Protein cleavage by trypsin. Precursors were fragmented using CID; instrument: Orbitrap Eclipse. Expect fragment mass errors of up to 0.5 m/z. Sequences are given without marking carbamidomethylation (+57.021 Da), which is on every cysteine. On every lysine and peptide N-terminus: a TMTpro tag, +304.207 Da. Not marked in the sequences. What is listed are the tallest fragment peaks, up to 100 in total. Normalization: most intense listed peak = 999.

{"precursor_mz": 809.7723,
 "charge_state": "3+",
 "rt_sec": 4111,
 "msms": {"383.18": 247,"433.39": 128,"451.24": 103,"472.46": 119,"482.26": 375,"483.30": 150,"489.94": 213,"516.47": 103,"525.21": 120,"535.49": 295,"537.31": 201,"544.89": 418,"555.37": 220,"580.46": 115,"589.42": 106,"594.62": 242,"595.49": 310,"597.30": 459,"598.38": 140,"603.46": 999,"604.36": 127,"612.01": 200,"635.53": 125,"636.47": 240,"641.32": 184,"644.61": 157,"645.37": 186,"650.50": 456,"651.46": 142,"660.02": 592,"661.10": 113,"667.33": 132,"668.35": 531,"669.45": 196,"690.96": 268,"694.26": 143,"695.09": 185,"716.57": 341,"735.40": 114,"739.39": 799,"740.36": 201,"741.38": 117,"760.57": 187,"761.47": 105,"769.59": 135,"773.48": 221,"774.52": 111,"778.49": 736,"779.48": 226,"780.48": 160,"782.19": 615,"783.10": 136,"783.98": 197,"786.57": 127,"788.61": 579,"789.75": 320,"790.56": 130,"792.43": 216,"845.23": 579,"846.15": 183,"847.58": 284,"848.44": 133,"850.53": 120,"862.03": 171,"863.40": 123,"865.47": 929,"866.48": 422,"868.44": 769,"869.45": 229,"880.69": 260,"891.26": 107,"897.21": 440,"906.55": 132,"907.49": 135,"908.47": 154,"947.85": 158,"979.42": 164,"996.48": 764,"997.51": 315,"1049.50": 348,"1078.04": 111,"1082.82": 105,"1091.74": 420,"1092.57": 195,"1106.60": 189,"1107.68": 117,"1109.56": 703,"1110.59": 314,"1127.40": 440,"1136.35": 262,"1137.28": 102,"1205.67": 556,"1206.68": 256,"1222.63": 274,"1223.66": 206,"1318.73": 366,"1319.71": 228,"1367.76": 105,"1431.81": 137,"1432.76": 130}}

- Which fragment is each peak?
  - y3 +HAR, 383.18
- y4 +V, 482.26
- y5 +D, 597.30
- y6 +A, 668.35
- y7 +A, 739.39
- y8 +E, 868.44
- y9 +Q, 996.48
- y10 +L, 1109.56
- y10++, 555.37
- y11 +I, 1222.63
- y11++, 612.01
- y15++, 782.19
- b2 +TM, 537.31
- b3 +I, 650.50
- b4 +Q, 778.49
- b5 +S, 865.47
- b7 +PS, 1049.50
- b8 +G, 1106.60
- b9 +V, 1205.67
- b10 +I, 1318.73
- b10++, 660.02
- b11 +L, 1431.81
- b11++, 716.57
- b13++ +QE, 845.23
- b18++, 1091.74
- b19++ +A, 1127.40
- y9-NH3, 979.42
- b14++ or y17-H2O++, 880.69
- y4 M+1, 483.30
- y5 M+1, 598.38
- b3 M+1, 651.46
- y6 M+1, 669.45
- y7 M+1, 740.36
- b4 M+1, 779.48
- b5 M+1, 866.48
- y8 M+1, 869.45
- y9 M+1, 997.51
- b8 M+1, 1107.68
- y10 M+1, 1110.59
- b9 M+1, 1206.68
- y11 M+1, 1223.66
- b10 M+1, 1319.71
- b11 M+1, 1432.76

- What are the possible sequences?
  TMIQSPSGVILQEAADVHAR, confident

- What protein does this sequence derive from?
  Desmoplakin (DSP, P15924), residues 983 to 1002.